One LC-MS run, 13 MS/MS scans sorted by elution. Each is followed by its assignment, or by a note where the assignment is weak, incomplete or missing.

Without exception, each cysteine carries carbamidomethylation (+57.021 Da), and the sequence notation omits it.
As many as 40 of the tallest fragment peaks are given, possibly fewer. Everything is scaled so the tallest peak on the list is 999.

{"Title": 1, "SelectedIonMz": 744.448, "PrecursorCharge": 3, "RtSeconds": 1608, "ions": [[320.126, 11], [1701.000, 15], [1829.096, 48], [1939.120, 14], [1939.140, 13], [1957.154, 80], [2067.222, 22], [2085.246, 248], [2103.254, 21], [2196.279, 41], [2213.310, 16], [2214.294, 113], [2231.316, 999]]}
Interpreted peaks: 1701.00 (b14), 1829.10 (b15), 1939.14 (b16-H2O), 1957.15 (b16), 2067.22 (b17-H2O), 2085.25 (b17), 2231.32 (precursor)
Peptide matches:
1. SSHKTFRIKRFLAKKQKQ | 0.60
Measured neutral mass: 2230.322 Da

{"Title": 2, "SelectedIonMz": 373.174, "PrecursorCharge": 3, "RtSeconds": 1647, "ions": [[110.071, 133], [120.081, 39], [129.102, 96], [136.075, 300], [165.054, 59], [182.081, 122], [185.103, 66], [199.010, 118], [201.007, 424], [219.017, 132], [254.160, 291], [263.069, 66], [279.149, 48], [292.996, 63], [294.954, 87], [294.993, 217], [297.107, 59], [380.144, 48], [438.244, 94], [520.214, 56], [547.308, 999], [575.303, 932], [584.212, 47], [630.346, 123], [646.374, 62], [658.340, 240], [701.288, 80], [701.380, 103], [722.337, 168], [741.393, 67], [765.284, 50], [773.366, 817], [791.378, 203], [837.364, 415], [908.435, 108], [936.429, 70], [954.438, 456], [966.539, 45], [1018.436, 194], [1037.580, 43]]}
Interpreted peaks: 110.07 (imm. H), 136.08 (imm. Y), 182.08 (y1), 297.11 (y2), 380.14 (y3-CH4SO), 701.29 (y6-CH4SO), 765.28 (y6), 908.44 (a8), 936.43 (b8), 954.44 (y8-CH4SO), 1018.44 (y8)
Peptide matches:
1. VPRPSHM[Oxidation]DY | 0.90
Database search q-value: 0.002
Measured neutral mass: 1116.500 Da

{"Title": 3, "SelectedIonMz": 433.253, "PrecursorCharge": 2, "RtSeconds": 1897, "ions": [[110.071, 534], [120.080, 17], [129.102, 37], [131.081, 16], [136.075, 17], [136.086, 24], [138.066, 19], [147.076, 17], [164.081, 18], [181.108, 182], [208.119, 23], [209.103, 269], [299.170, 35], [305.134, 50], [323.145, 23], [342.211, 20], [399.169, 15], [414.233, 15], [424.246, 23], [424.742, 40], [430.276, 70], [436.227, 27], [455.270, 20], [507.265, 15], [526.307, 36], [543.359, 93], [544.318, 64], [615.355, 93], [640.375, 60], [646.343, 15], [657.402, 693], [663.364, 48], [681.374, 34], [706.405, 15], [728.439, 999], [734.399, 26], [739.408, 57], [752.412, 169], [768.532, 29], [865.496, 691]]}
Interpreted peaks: 110.07 (imm. H), 181.11 (a2), 209.10 (b2), 299.17 (int. ANL), 305.13 (b3-H2O), 323.15 (b3), 342.21 (y3-NH3), 424.25 (precursor-H2O(2+)), 424.74 (precursor-NH3(2+)), 430.28 (y4), 436.23 (b4), 455.27 (int. NLAR), 507.27 (b5), 543.36 (y5), 640.38 (y6-NH3), 646.34 (b6-NH3), 657.40 (y6), 663.36 (b6), 706.41 (a7), 728.44 (y7), 734.40 (b7), 865.50 (precursor)
Peptide matches:
1. HANLARAL | 0.99
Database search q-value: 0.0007
Measured neutral mass: 864.491 Da

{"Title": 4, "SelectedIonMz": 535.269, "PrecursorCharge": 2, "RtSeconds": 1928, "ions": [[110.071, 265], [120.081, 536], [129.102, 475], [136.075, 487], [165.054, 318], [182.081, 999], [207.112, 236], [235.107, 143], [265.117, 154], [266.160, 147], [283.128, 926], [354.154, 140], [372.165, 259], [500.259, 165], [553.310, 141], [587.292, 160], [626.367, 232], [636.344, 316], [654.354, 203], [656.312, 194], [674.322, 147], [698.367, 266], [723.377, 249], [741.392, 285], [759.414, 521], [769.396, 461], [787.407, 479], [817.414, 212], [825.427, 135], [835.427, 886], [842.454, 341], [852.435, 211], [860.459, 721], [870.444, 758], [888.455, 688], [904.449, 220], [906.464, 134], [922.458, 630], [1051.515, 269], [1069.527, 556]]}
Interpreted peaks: 110.07 (imm. H), 120.08 (imm. F), 136.08 (imm. Y), 182.08 (y1), 207.11 (a2), 235.11 (b2), 265.12 (y2-H2O), 266.16 (int. HK), 283.13 (y2), 354.15 (b3-H2O), 372.17 (b3), 500.26 (b4), 587.29 (b5), 656.31 (b6-H2O), 674.32 (b6), 698.37 (y6), 759.41 (a7), 769.40 (b7-H2O), 787.41 (b7), 817.41 (y7-H2O), 835.43 (y7), 860.46 (a8), 870.44 (b8-H2O), 888.46 (b8), 904.45 (y8-H2O), 922.46 (y8), 1069.53 (precursor)
Peptide matches:
1. FSHKSSLTY | 0.99
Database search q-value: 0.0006
Measured neutral mass: 1068.523 Da

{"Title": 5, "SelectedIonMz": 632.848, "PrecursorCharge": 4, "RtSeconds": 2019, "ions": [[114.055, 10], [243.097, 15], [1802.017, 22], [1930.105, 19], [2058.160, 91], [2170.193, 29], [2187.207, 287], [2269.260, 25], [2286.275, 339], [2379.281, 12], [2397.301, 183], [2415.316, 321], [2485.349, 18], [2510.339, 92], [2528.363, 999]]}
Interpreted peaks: 114.06 (b1), 243.10 (b2), 1802.02 (y14), 1930.11 (y15), 2058.16 (y16), 2170.19 (y17-NH3), 2187.21 (y17), 2269.26 (y18-NH3), 2286.28 (y18), 2397.30 (y19-H2O), 2415.32 (y19), 2528.36 (precursor)
Peptide matches:
1. [Acetyl]-AEVEQKKKRTFRKFTYRGVD | 0.90
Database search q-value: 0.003
Measured neutral mass: 2527.363 Da

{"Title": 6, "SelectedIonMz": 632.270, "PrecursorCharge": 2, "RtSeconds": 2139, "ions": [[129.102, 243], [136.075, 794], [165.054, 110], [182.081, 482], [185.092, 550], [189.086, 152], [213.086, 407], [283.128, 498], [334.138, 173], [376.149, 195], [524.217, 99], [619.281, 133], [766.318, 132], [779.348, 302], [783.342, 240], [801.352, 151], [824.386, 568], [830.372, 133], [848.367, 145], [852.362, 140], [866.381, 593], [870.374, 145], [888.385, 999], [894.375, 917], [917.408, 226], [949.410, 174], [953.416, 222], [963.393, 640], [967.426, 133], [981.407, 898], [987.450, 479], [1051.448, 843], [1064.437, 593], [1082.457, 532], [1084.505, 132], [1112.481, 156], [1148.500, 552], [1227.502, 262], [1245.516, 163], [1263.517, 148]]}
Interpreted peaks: 136.08 (imm. Y), 182.08 (y1), 185.09 (a2), 189.09 (int. ST), 213.09 (b2), 283.13 (y2), 376.15 (b3), 619.28 (b5), 766.32 (b6), 779.35 (int. PYSRM[Oxidation]Q), 783.34 (y6-H2O), 801.35 (y6), 824.39 (y7-CH4SO), 830.37 (b7-CH4SO), 866.38 (a7), 870.37 (y7-H2O), 888.39 (y7), 894.38 (b7), 917.41 (b8-CH4SO), 953.42 (a8), 963.39 (b8-H2O), 981.41 (b8), 987.45 (y8-CH4SO), 1051.45 (y8), 1064.44 (b9-H2O), 1082.46 (b9), 1084.51 (y9-CH4SO), 1148.50 (y9)
Peptide matches:
1. DPYSRM[Oxidation]QSTY | 0.99
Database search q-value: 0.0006
Measured neutral mass: 1262.525 Da

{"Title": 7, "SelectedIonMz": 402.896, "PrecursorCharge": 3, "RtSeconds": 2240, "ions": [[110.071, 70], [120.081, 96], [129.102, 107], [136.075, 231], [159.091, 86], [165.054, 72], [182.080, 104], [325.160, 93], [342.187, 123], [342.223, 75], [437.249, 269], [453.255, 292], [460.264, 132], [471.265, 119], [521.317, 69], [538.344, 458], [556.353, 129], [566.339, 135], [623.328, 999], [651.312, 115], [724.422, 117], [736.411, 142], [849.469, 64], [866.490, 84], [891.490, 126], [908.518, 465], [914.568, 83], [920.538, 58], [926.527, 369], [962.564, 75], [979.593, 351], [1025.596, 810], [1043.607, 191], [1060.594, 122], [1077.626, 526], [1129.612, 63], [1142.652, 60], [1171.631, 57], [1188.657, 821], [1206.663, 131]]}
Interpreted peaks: 136.08 (imm. Y), 159.09 (imm. W), 182.08 (y1), 325.16 (b3-H2O), 342.22 (int. GRK), 437.25 (y3), 453.26 (b4-H2O), 471.27 (b4), 566.34 (b5-H2O), 623.33 (y4), 736.41 (y5), 908.52 (b7-H2O), 926.53 (b7), 1025.60 (b8), 1060.59 (y8-NH3), 1077.63 (y8), 1206.66 (precursor)
Peptide matches:
1. EGRKLWRVY | 0.99
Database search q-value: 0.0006
Measured neutral mass: 1205.666 Da

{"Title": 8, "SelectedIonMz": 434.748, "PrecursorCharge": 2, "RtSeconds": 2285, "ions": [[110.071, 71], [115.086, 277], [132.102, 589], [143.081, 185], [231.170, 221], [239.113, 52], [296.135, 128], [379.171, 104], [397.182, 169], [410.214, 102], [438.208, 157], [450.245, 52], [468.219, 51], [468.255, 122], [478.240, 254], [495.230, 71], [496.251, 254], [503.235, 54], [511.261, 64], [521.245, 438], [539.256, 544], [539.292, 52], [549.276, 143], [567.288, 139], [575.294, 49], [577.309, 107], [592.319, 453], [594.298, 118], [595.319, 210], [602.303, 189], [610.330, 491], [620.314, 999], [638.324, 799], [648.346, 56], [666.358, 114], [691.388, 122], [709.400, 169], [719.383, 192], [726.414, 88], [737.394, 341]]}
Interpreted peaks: 110.07 (imm. H), 115.09 (a2), 132.10 (y1), 143.08 (b2), 231.17 (y2), 239.11 (int. HT), 296.14 (int. TGH), 397.18 (int. TGHT), 410.21 (a5), 438.21 (b5), 511.26 (a6), 521.25 (b6-H2O), 539.26 (b6), 610.33 (a7), 620.31 (b7-H2O), 638.32 (b7), 709.40 (a8), 719.38 (b8-H2O), 726.41 (y7), 737.39 (b8)
Peptide matches:
1. AATGHTVVL | 0.98
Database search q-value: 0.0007
Measured neutral mass: 867.481 Da

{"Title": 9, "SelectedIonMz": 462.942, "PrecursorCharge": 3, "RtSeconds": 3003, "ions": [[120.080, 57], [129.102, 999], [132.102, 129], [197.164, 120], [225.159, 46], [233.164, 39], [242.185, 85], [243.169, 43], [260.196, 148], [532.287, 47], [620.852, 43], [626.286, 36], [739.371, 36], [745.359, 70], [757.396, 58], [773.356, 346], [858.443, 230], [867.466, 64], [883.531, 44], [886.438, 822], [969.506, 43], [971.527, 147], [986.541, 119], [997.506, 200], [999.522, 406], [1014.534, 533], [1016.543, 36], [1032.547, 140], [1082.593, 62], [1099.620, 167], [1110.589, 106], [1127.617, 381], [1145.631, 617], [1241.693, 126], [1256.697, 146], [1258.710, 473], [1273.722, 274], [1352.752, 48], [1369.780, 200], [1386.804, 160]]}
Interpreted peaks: 120.08 (imm. F), 132.10 (y1), 225.16 (b2-NH3), 242.19 (b2), 243.17 (y2-NH3), 260.20 (y2), 532.29 (int. LFDR), 620.85 (y10-H2O(2+)), 883.53 (y7), 986.54 (a8), 997.51 (b8-NH3), 1014.53 (b8), 1099.62 (a9), 1110.59 (b9-NH3), 1127.62 (b9), 1145.63 (y9), 1241.69 (y10-NH3), 1258.71 (y10), 1386.80 (precursor)
Peptide matches:
1. KLFDRPQELKL | 0.99
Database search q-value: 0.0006
Measured neutral mass: 1385.804 Da

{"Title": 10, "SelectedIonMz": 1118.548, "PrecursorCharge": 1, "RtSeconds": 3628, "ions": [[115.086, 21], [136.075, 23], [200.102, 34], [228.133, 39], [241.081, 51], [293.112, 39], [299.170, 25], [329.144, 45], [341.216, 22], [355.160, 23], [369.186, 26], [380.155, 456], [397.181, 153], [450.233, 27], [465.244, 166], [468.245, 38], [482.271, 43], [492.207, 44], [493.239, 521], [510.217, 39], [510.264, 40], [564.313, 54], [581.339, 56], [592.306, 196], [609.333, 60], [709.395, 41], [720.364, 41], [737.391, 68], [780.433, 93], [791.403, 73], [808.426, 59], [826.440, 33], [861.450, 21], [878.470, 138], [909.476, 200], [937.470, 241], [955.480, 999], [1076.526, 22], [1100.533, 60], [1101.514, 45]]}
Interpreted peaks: 136.08 (imm. Y), 200.10 (int. QA), 228.13 (int. VQ), 241.08 (b2), 293.11 (y2-H2O), 299.17 (int. VQA), 329.14 (int. QAE), 341.22 (int. LVQ), 369.19 (a3), 397.18 (b3), 482.27 (a4), 492.21 (y4-H2O), 493.24 (b4-NH3), 510.22 (y4), 510.26 (b4), 581.34 (a5), 592.31 (b5-NH3), 609.33 (b5), 709.40 (a6), 720.36 (b6-NH3), 737.39 (b6), 780.43 (a7), 791.40 (b7-NH3), 808.43 (b7), 861.45 (y7-NH3), 878.47 (y7), 909.48 (a8), 937.47 (b8), 1100.53 (precursor-H2O), 1101.51 (precursor-NH3)
Peptide matches:
1. [Gln->pyro-Glu]-QERLVQAEY | 0.99
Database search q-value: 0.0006
Measured neutral mass: 1117.541 Da

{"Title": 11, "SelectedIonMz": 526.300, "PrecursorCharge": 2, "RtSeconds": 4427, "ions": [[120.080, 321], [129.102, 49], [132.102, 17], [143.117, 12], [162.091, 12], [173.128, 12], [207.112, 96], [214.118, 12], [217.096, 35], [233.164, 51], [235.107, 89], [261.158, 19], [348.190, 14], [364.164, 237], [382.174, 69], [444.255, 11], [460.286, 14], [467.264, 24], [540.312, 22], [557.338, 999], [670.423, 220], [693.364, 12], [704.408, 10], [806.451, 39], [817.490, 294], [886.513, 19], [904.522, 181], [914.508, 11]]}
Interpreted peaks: 120.08 (imm. F), 132.10 (y1), 207.11 (a2), 217.10 (b2-H2O), 233.16 (int. FL-CO), 235.11 (b2), 261.16 (int. FL), 348.19 (int. SFL), 364.16 (b3-H2O), 382.17 (b3), 444.26 (y8-NH3(2+)), 460.29 (y4), 540.31 (y5-NH3), 557.34 (y5), 670.42 (y6), 693.36 (b6), 817.49 (y7), 886.51 (y8-H2O), 904.52 (y8)
Peptide matches:
1. FSFLPTRAL | 0.99
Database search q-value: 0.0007
Measured neutral mass: 1050.585 Da

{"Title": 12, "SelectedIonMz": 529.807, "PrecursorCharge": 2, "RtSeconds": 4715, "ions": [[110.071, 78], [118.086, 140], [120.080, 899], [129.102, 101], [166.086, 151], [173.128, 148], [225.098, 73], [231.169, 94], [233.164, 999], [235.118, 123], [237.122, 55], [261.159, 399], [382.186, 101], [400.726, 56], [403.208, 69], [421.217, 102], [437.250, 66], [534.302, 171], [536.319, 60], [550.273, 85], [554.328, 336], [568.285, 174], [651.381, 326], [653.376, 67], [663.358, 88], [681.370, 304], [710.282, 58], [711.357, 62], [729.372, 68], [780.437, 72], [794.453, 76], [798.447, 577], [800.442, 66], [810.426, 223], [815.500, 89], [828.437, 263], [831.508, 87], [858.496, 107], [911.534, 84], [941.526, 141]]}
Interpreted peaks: 110.07 (imm. H), 118.09 (y1), 120.08 (imm. F), 225.10 (int. HS), 231.17 (y2), 233.16 (a2), 235.12 (int. PH), 261.16 (b2), 382.19 (int. FPH), 421.22 (int. PHSV), 437.25 (int. HSVL), 534.30 (int. PHSVL), 536.32 (y5-H2O), 554.33 (y5), 651.38 (y6), 711.36 (b6-H2O), 729.37 (b6), 780.44 (y7-H2O), 798.45 (y7), 800.44 (a7), 810.43 (b7-H2O), 828.44 (b7), 911.53 (y8), 941.53 (b8)
Peptide matches:
1. FLFPHSVLV | 0.99
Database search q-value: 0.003
Measured neutral mass: 1057.599 Da

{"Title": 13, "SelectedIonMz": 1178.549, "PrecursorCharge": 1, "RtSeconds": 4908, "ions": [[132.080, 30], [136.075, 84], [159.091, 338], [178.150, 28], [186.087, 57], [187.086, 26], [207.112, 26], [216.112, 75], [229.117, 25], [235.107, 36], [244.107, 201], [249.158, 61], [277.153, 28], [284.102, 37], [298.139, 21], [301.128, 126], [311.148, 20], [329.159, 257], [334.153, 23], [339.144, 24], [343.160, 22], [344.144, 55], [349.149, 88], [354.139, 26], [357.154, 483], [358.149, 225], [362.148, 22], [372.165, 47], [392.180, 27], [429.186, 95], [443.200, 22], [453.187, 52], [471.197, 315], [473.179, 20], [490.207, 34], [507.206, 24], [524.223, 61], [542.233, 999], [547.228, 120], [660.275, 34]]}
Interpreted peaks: 136.08 (imm. Y), 159.09 (imm. W), 186.09 (int. NA), 207.11 (int. AY-CO), 216.11 (int. GW-CO), 229.12 (int. ID), 235.11 (int. AY), 244.11 (int. GW), 249.16 (int. YI-CO), 277.15 (int. YI), 301.13 (int. WN), 329.16 (a3), 343.16 (y3-H2O), 349.15 (int. NAY), 357.15 (b3), 358.15 (int. GWN), 372.17 (int. WNA), 392.18 (int. YID), 429.19 (int. GWNA), 443.20 (a4), 471.20 (b4), 524.22 (b5-H2O), 542.23 (b5)
Peptide matches:
1. [Acetyl]-AGWNAYIDNL | 0.90
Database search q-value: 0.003
Measured neutral mass: 1177.542 Da

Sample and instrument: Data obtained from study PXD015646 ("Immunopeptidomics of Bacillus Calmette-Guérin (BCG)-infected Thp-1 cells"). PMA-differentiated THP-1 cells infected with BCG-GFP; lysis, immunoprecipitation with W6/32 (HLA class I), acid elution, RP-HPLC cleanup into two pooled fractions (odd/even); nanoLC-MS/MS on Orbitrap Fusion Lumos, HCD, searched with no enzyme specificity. Experimental condition: organism: Homo sapiens infected with Mycobacterium bovis BCG; strain: THP-1; material: macrophage-like cells (PMA-differentiated); treatment: infection with BCG-GFP; extract: HLA class I-bound peptides (W6/32 immunoprecipitation); fraction: pooled even HPLC fractions. Was there a digestion step? No, the peptides were measured without protease treatment. The instrument in this experiment was Orbitrap Fusion Lumos.